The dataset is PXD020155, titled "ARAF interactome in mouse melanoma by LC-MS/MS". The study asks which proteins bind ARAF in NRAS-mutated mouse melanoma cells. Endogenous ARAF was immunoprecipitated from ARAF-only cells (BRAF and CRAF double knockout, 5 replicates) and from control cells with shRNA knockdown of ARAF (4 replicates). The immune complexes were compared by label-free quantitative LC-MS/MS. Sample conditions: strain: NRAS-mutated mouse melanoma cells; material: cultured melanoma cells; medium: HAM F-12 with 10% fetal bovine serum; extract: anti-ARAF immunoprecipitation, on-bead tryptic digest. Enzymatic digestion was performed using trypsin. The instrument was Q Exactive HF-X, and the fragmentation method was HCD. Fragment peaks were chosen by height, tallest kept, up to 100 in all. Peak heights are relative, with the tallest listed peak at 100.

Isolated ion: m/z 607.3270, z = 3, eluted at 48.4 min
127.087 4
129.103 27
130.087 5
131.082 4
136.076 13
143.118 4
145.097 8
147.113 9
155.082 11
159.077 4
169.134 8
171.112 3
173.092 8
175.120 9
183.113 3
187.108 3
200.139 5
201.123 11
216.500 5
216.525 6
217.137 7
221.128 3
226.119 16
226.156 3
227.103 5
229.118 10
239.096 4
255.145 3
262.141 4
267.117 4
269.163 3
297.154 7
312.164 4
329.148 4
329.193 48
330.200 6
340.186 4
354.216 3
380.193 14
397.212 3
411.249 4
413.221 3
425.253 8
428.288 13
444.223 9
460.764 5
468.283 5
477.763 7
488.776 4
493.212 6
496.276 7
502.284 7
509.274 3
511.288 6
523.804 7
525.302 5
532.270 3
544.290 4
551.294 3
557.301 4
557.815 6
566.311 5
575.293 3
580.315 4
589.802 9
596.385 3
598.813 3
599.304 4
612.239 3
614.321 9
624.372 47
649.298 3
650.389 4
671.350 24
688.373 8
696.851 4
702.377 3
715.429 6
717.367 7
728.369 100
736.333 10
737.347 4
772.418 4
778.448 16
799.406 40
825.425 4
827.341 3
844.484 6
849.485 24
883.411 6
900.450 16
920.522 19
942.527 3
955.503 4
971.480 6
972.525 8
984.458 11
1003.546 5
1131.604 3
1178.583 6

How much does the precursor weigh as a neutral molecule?
The calculation (m/z − 1.00728) × 3 returns 1818.959 Da.

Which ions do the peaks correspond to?
127.087 -> internal PG-CO; 143.118 -> internal LG-CO; 145.097 -> internal AT-CO; 155.082 -> internal PG; 171.112 -> internal LG; 173.092 -> internal AT; 175.120 -> y1+; 201.123 -> internal LD-CO; 226.119 -> internal PGA; 226.156 -> b2+; 227.103 -> internal PE; 229.118 -> internal LD; 255.145 -> y2-NH3+; 297.154 -> internal PGAA; 312.164 -> y3-NH3+; 329.193 -> y3+; 340.186 -> internal PEL; 425.253 -> b9++; 444.223 -> y4+; 460.764 -> b10++; 468.283 -> b4+; 496.276 -> internal PELGV; 502.284 -> b11-H2O++; 511.288 -> b11++; 525.302 -> b5+; 557.301 -> y5+; 566.311 -> b13-H2O++; 589.802 -> y14-H2O++; 598.813 -> y14++; 614.321 -> y6+; 624.372 -> b6+; 671.350 -> y7+; 728.369 -> y8+; 778.448 -> b8+; 799.406 -> y9+; 849.485 -> b9+; 900.450 -> y10+; 920.522 -> b10+; 971.480 -> y11+; 1003.546 -> b11-H2O+; 1131.604 -> b13-H2O+; 1178.583 -> y14-H2O+

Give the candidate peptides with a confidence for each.
1. KPELGVPGAATAGGGLDGPR, high, 99%

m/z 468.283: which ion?
That's b4+ at m/z 468.283, in other words the first 4 residues (KPEL), charge 1+.

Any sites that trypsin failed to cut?
None were missed.